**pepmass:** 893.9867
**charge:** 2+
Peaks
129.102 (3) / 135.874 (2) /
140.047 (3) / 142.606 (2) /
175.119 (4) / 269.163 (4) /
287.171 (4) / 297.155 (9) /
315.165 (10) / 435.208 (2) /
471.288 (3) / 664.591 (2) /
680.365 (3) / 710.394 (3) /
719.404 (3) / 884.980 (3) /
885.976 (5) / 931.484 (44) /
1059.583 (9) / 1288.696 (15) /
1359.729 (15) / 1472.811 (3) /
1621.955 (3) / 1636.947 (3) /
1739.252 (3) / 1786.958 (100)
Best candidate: GGSIIATQKPDITTAASR, 0.90
Modified residues: none | Intensity explained: 87% | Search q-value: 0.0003 | Source protein: P-type domain-containing protein (NEMVEDRAFT_v1g165897, A7S392) | Position in protein: 744-761 | Protein's organism: Nematostella vectensis | Neutral mass: 1785.959 Da
Assigned peaks: 1786.958 [p], 931.484 [y9], 1359.729 [y13], 1288.696 [y12], 315.165 [b4], 297.155 [b4-H2O], 1059.583 [y10], 287.171 [a4], 175.119 [y1], 1472.811 [y14], 719.404 [y7], 884.980 [p-H2O²⁺], 710.394 [b8-H2O], 680.365 [y13²⁺]

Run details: The sample originates from Nematostella vectensis. Protease for the digest: trypsin. These spectra were measured on Q Exactive. The peak lists were processed by MaxQuant, which moves fragments of known charge to their 1+ m/z.